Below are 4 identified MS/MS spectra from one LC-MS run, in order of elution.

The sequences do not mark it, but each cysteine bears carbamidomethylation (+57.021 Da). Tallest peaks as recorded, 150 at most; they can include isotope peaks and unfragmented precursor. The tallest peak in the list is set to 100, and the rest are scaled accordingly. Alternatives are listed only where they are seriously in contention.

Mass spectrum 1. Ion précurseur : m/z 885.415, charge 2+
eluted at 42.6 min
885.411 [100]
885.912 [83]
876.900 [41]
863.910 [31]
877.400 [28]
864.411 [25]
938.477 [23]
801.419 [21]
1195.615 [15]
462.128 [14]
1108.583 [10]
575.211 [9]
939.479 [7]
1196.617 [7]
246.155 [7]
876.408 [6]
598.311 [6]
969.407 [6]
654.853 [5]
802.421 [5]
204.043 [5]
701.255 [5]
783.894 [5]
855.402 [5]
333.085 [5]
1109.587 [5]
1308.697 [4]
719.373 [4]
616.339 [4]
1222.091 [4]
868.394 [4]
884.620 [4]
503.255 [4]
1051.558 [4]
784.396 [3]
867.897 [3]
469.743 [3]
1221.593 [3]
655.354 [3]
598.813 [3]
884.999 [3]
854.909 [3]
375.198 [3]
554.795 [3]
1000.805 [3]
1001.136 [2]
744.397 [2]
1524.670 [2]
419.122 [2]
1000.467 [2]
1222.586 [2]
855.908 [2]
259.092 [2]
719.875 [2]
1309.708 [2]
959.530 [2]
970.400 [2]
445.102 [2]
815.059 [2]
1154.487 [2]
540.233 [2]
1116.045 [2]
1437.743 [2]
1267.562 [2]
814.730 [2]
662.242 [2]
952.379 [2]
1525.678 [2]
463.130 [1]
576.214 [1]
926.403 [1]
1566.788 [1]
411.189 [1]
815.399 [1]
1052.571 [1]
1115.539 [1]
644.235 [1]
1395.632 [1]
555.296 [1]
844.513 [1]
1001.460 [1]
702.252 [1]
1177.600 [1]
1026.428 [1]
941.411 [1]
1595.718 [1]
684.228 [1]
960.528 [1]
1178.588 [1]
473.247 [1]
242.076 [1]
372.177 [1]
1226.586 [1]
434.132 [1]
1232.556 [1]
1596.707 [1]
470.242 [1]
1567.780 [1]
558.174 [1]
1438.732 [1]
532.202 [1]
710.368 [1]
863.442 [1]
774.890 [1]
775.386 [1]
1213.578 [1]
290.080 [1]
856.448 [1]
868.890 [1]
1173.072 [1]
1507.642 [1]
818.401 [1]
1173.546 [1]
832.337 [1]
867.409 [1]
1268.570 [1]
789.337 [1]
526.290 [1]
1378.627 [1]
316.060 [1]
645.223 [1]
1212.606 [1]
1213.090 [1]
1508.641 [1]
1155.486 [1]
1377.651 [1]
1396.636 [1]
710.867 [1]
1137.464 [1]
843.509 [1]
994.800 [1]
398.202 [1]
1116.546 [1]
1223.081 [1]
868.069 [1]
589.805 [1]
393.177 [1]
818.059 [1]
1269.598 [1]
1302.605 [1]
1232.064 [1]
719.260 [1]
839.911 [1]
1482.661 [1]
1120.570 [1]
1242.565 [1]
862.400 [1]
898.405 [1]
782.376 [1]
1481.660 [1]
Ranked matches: {"[+43.0058]-CEELSGLHGQLQEAR": 0.99}
Cleavages seen: 14 of 14; Organism: Homo sapiens; Stretches of unproven order: none
Peaks accounted for:
204.04 → b(1)
246.16 → y(2)
259.09 → internal EE
333.09 → b(2)
372.18 → internal EEL
375.20 → y(3)
434.13 → a(3)
462.13 → b(3)
463.13 → b(3) iso1
469.74 → y(8)^2
470.24 → y(8)^2 iso1
503.26 → y(4)
526.29 → y(9)^2
554.80 → y(10)^2
555.30 → y(10)^2 iso1
575.21 → b(4)
576.21 → b(4) iso1
598.31 → y(11)^2
598.81 → y(11)^2 iso1
616.34 → y(5)
644.24 → b(5)-H2O
654.85 → y(12)^2
655.35 → y(12)^2 iso1
662.24 → b(5)
701.26 → b(6)-H2O
702.25 → b(6)-H2O iso1
710.37 → y(13)-H2O^2
710.87 → y(13)-H2O^2 iso1
719.26 → b(6)
719.37 → y(13)^2
719.88 → y(13)^2 iso1
744.40 → y(6)
774.89 → y(14)-H2O^2
775.39 → y(14)-H2O^2 iso1
783.89 → y(14)^2
784.40 → y(14)^2 iso1
801.42 → y(7)
802.42 → y(7) iso1
876.41 → parent-H2O^2
876.90 → parent-NH3^2
877.40 → parent-NH3^2 iso1
885.41 → parent^2
885.91 → parent^2 iso1
938.48 → y(8)
939.48 → y(8) iso1
941.41 → a(8)
969.41 → b(8)
1026.43 → b(9)
1051.56 → y(9)
1052.57 → y(9) iso1
1108.58 → y(10)
1109.59 → y(10) iso1
1137.46 → b(10)-NH3
1154.49 → b(10)
1155.49 → b(10) iso1
1177.60 → y(11)-H2O
1178.59 → y(11)-NH3
1195.62 → y(11)
1196.62 → y(11) iso1
1267.56 → b(11)
1268.57 → b(11) iso1
1308.70 → y(12)
1309.71 → y(12) iso1
1395.63 → b(12)
1396.64 → b(12) iso1
1437.74 → y(13)
1507.64 → b(13)-NH3
1508.64 → b(13)-NH3 iso1
1524.67 → b(13)
1525.68 → b(13) iso1
1566.79 → y(14)
1567.78 → y(14) iso1
1595.72 → b(14)

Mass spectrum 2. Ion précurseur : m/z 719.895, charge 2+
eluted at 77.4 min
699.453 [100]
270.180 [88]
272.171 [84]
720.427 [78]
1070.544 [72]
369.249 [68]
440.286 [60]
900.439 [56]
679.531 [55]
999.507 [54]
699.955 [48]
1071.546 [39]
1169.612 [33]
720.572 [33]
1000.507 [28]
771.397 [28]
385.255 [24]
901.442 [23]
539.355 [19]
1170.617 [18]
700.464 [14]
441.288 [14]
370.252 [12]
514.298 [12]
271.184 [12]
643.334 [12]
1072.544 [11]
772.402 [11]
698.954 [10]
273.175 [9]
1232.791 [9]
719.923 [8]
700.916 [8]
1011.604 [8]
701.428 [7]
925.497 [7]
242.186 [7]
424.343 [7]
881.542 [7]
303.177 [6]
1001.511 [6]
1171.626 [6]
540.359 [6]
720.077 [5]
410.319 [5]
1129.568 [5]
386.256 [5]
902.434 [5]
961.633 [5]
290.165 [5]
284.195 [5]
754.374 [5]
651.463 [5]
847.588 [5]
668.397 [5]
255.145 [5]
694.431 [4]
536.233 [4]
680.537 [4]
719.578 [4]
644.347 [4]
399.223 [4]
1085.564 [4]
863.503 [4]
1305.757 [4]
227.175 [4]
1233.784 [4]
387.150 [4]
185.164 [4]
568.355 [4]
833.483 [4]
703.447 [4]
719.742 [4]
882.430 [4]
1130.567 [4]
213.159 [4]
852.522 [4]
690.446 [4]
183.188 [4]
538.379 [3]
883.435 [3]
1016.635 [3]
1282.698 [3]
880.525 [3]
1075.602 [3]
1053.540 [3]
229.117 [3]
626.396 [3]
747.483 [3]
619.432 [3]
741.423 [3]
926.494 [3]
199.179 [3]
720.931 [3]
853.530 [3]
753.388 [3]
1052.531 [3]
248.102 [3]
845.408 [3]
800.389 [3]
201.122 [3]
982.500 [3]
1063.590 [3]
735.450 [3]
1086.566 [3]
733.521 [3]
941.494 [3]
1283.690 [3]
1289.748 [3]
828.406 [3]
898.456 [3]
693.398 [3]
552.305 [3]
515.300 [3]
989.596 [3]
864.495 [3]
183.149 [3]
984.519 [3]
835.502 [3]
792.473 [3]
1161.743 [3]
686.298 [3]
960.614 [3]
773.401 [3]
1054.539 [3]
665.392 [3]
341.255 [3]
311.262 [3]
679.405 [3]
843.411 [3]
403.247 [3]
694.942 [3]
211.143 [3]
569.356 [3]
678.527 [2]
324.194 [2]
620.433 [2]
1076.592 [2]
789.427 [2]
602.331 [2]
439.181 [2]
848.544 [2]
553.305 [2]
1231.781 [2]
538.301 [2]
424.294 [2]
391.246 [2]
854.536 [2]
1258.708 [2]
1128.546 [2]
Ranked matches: {"[+43.0058]-LIVAVEQEEIPR": 0.99}
Cleavages seen: 10 of 11; Organism: Homo sapiens; Stretches of unproven order: P11-R12
Peaks accounted for:
183.15 → internal IP-CO
185.16 → internal IV-CO
201.12 → internal VE-CO
211.14 → internal IP
213.16 → internal IV
229.12 → internal VE
242.19 → a(2)
255.15 → y(2)-NH3
270.18 → b(2)
271.18 → b(2) iso1
272.17 → y(2)
273.18 → y(2) iso1
284.20 → internal IVA
341.26 → a(3)
369.25 → b(3)
370.25 → b(3) iso1
385.26 → y(3)
386.26 → y(3) iso1
387.15 → internal EQE
399.22 → internal VAVE
440.29 → b(4)
441.29 → b(4) iso1
514.30 → y(4)
515.30 → y(4) iso1
539.36 → b(5)
540.36 → b(5) iso1
643.33 → y(5)
668.40 → b(6)
753.39 → y(6)-H2O
754.37 → y(6)-NH3
771.40 → y(6)
772.40 → y(6) iso1
773.40 → y(6) iso2
882.43 → y(7)-H2O
883.44 → y(7)-H2O iso1
900.44 → y(7)
901.44 → y(7) iso1
925.50 → b(8)
926.49 → b(8) iso1
999.51 → y(8)
1000.51 → y(8) iso1
1001.51 → y(8) iso2
1052.53 → y(9)-H2O
1053.54 → y(9)-H2O iso1
1054.54 → y(9)-H2O iso2
1070.54 → y(9)
1071.55 → y(9) iso1
1072.54 → y(9) iso2
1169.61 → y(10)
1170.62 → y(10) iso1
1171.63 → y(10) iso2
1282.70 → y(11)

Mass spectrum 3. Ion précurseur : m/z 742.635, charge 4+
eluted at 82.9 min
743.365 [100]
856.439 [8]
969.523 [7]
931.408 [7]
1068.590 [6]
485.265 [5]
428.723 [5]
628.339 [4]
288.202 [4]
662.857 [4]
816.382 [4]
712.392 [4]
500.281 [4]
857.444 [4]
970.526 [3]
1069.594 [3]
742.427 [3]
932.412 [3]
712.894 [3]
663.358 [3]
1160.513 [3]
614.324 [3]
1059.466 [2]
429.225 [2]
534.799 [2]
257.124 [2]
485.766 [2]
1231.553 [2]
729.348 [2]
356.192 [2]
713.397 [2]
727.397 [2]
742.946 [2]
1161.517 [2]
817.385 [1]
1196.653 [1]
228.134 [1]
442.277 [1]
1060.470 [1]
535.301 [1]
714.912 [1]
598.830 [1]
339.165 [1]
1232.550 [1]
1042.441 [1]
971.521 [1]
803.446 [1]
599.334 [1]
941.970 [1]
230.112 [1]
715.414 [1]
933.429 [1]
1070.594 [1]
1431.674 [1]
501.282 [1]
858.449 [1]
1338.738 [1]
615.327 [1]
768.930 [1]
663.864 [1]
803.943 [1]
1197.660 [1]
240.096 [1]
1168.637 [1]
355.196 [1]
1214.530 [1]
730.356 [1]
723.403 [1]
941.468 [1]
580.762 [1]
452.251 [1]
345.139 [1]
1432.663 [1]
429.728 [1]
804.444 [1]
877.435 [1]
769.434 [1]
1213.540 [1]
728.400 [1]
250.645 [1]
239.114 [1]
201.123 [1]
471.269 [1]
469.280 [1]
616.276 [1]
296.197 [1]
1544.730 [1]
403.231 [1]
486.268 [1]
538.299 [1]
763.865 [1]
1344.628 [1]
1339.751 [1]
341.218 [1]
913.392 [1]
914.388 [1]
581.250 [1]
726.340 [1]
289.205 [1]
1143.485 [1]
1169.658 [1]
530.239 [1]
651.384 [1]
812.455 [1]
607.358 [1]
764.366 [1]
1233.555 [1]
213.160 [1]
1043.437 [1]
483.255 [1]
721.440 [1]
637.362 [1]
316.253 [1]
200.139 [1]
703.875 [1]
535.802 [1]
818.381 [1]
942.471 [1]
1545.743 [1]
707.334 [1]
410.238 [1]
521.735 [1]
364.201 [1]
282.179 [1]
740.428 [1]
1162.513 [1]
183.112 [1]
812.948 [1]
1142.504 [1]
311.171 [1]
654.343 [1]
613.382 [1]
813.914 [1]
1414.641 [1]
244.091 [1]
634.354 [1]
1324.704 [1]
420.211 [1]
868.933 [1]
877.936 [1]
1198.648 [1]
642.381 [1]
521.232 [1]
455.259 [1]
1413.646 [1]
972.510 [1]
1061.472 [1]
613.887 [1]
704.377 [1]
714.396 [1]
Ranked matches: {"[+42.0106]-KPTETQELVQQVLSLATQDSDNPDLR": 0.90}
Cleavages seen: 13 of 25; Organism: Homo sapiens; Stretches of unproven order: K1-V12, L25-R26
Peaks accounted for:
250.65 → y(4)^2
288.20 → y(2)
289.21 → y(2) iso1
341.22 → a(3)
345.14 → internal TQD
356.19 → internal VQQ
403.23 → y(3)
455.26 → internal VQQV
483.26 → y(4)-NH3
500.28 → y(4)
501.28 → y(4) iso1
521.23 → y(9)-H2O^2
521.74 → y(9)-H2O^2 iso1
530.24 → y(9)^2
580.76 → y(10)^2
614.32 → y(5)
615.33 → y(5) iso1
616.28 → y(11)^2
707.33 → y(13)-H2O^2
729.35 → y(6)
730.36 → y(6) iso1
763.87 → y(14)-H2O^2
764.37 → y(14)-H2O^2 iso1
816.38 → y(7)
817.39 → y(7) iso1
818.38 → y(7) iso2
877.44 → y(16)-H2O^2
877.94 → y(16)-H2O^2 iso1
913.39 → y(8)-H2O
914.39 → y(8)-H2O iso1
931.41 → y(8)
932.41 → y(8) iso1
941.47 → y(17)-H2O^2
941.97 → y(17)-NH3^2
942.47 → y(17)-NH3^2 iso1
1042.44 → y(9)-NH3
1043.44 → y(9)-NH3 iso1
1059.47 → y(9)
1060.47 → y(9) iso1
1061.47 → y(9) iso2
1142.50 → y(10)-H2O
1143.49 → y(10)-NH3
1160.51 → y(10)
1161.52 → y(10) iso1
1162.51 → y(10) iso2
1213.54 → y(11)-H2O
1214.53 → y(11)-NH3
1231.55 → y(11)
1232.55 → y(11) iso1
1233.56 → y(11) iso2
1344.63 → y(12)
1413.65 → y(13)-H2O
1414.64 → y(13)-NH3
1431.67 → y(13)
1544.73 → y(14)
1545.74 → y(14) iso1

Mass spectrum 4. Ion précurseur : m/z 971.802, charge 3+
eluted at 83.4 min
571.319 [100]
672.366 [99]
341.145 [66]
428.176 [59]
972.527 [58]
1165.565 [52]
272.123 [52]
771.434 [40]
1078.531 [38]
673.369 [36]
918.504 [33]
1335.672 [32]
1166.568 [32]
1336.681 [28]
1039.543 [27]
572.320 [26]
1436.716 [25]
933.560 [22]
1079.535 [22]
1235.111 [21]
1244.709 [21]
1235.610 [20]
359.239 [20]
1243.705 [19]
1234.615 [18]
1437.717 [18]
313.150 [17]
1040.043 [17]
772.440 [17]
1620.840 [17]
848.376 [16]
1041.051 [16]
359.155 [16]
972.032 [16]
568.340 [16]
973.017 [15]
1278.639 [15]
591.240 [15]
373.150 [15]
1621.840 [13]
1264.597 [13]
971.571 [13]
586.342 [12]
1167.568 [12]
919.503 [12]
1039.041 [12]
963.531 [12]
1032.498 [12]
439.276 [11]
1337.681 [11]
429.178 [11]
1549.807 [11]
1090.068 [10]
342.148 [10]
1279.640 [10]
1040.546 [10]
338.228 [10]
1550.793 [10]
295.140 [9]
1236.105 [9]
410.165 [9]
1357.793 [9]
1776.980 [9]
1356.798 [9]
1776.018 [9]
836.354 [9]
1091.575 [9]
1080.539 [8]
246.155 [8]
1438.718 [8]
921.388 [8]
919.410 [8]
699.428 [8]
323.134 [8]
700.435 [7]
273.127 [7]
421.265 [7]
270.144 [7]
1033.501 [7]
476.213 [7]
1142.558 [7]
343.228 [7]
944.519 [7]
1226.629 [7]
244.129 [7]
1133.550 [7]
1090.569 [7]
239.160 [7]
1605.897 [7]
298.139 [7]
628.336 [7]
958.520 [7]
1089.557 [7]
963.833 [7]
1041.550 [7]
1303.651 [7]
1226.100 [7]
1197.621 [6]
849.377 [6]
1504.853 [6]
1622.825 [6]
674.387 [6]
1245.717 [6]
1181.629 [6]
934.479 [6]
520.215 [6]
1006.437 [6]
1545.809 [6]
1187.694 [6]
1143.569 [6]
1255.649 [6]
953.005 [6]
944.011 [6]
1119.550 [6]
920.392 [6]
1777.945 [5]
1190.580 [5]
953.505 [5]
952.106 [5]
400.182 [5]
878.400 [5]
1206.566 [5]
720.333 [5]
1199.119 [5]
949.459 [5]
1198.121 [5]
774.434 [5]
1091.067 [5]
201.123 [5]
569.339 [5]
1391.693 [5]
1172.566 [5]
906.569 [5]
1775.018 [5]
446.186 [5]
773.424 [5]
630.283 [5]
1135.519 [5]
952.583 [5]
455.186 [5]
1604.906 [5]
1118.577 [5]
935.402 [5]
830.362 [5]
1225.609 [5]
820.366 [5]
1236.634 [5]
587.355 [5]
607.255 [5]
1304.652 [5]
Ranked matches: {"[+43.0058]-DLSSPSQYDTGVALTGLSCFVTPDLAR": 0.99}
Cleavages seen: 18 of 26; Organism: Homo sapiens; Stretches of unproven order: D1-L2, P5-S6, Q7-Y8, D9-V12, P23-D24, A26-R27
Peaks accounted for:
201.12 → internal LS
244.13 → a(2)
246.16 → y(2)
272.12 → b(2)
273.13 → b(2) iso1
295.14 → internal PSQ-H2O
313.15 → internal PSQ
341.15 → b(3)-H2O
342.15 → b(3)-H2O iso1
359.16 → b(3)
359.24 → y(3)
400.18 → internal SPSQ
428.18 → b(4)-H2O
429.18 → b(4)-H2O iso1
446.19 → b(4)
476.21 → internal PSQY
571.32 → y(5)
572.32 → y(5) iso1
591.24 → internal PSQYD
672.37 → y(6)
673.37 → y(6) iso1
771.43 → y(7)
772.44 → y(7) iso1
918.50 → y(8)
919.50 → y(8) iso1
921.39 → b(8)
1078.53 → y(9)
1079.54 → y(9) iso1
1080.54 → y(9) iso2
1133.55 → y(21)-H2O^2
1142.56 → y(21)^2
1165.57 → y(10)
1166.57 → y(10) iso1
1167.57 → y(10) iso2
1225.61 → y(23)-H2O^2
1226.10 → y(23)-H2O^2 iso1
1234.62 → y(23)^2
1235.11 → y(23)^2 iso1
1235.61 → y(23)^2 iso2
1236.11 → y(23)^2 iso3
1278.64 → y(11)
1279.64 → y(11) iso1
1335.67 → y(12)
1336.68 → y(12) iso1
1337.68 → y(12) iso2
1436.72 → y(13)
1437.72 → y(13) iso1
1438.72 → y(13) iso2
1549.81 → y(14)
1620.84 → y(15)
1621.84 → y(15) iso1

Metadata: Material from Homo sapiens was analysed. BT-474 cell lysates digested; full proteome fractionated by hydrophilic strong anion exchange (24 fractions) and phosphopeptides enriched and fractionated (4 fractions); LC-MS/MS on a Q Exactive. Experimental condition: strain: BT-474; material: cultured breast cancer cells; extract: full proteome, hydrophilic strong anion exchange fractionation; fraction: 13. Proteins were cut into peptides with trypsin. Frag. method: HCD.